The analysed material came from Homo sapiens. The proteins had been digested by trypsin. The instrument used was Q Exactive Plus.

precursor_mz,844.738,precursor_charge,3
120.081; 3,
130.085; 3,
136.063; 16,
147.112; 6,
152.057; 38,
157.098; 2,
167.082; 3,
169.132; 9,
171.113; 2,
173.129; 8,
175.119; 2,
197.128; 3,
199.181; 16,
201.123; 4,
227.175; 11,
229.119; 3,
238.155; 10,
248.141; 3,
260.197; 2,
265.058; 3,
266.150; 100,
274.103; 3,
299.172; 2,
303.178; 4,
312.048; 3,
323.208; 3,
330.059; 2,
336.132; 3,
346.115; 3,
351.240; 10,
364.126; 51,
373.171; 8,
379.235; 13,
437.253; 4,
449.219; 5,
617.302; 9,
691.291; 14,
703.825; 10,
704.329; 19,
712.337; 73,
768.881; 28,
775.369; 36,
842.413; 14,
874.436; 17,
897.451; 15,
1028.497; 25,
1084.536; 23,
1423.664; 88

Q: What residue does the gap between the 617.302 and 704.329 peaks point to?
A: That is a gap of 87.027, so it matches serine (S) (residue mass 87.032).

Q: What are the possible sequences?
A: S(+79.97)PVIGSEVFLPNSNHVASGAGEAGR
Probability correct: 99%
Competing matches: n/a

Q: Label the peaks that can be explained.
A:
120.081 → imm F
167.082 → b2-H3PO4
169.132 → PV-CO internal
171.113 → IG internal
175.119 → y1
197.128 → PV internal
201.123 → EV-CO internal
229.119 → EV internal
265.058 → b2
266.150 → b3-H3PO4
274.103 → GSE internal
303.178 → y3
336.132 → a3
346.115 → b3-H2O
364.126 → b3
373.171 → GSEV internal
379.235 → b4-H3PO4
617.302 → y7
703.825 → y15-NH3++
704.329 → y8
712.337 → y15++
768.881 → y16++
775.369 → y9
842.413 → y17++
874.436 → y10
1028.497 → y21++
1423.664 → y15

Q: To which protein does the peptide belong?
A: Isoform PML-6 of Protein PML (PML, P29590-4), residues 530 to 554.

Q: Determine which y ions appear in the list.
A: y1, y3, y7, y8, y9, y10, y15, y16, y17 and y21.

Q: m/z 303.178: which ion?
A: The peak at m/z 303.178 belongs to y3, i.e. the last 3 residues (AGR), charge 1+.

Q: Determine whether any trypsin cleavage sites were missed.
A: No, none.